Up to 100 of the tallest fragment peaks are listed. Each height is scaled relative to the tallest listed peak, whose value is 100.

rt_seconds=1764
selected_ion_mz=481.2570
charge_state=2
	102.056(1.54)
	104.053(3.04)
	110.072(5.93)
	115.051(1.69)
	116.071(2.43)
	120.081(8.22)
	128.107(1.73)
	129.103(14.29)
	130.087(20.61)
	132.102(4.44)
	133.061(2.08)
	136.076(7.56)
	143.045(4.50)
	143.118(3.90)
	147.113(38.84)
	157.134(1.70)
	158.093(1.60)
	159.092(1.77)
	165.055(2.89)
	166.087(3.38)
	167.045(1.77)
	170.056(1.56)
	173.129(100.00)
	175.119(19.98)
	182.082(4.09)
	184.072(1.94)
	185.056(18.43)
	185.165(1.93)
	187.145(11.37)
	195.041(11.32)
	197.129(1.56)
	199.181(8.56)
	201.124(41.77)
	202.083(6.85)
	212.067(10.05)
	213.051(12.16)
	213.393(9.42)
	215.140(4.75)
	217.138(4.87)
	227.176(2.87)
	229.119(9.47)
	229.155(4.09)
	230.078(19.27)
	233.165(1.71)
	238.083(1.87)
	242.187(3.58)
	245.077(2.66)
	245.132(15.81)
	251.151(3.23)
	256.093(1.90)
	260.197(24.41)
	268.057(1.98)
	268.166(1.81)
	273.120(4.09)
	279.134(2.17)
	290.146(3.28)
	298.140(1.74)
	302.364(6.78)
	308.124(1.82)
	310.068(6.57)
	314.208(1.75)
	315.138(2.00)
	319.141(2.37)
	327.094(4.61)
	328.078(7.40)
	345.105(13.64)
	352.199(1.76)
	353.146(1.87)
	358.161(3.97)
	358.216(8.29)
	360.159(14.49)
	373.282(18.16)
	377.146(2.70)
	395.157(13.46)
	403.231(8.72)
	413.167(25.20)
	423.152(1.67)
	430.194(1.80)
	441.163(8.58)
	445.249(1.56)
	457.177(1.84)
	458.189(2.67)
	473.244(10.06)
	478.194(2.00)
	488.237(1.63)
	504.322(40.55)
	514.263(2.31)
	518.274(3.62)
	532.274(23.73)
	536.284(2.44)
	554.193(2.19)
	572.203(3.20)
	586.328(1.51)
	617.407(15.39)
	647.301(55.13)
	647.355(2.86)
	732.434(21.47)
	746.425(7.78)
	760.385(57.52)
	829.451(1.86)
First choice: GGDDIMLLK - 55% or GGDIDMLLK - 20% or other - 25%
Precursor neutral mass: 960.499 Da
Fragment matches (top candidate):
- y(1), 147.113
- y(2), 260.197
- y(3), 373.282
- y(4), 504.322
- y(5), 617.407
- y(6), 732.434
- b(2), 115.051
- b(3), 230.078
- b(4), 345.105
- b(5), 458.189
- y(1)-H2O, 129.103
- y(1)-NH3, 130.087
- y(2)-H2O, 242.187
- y(7)-H2O, 829.451
- b(3)-H2O, 212.067
- b(4)-H2O, 327.094
- a(3), 202.083
- a(5), 430.194
- internal IML, 358.216
- internal DIM, 360.159
- internal DIML, 473.244
- M immonium, 104.053

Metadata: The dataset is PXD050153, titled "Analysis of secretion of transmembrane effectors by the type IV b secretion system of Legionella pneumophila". Source organism: Legionella pneumophila. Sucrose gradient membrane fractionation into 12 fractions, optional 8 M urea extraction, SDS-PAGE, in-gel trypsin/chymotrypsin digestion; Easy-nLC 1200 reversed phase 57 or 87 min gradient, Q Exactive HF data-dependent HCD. Enzyme used for proteolysis: trypsin. Fragmentation | HCD.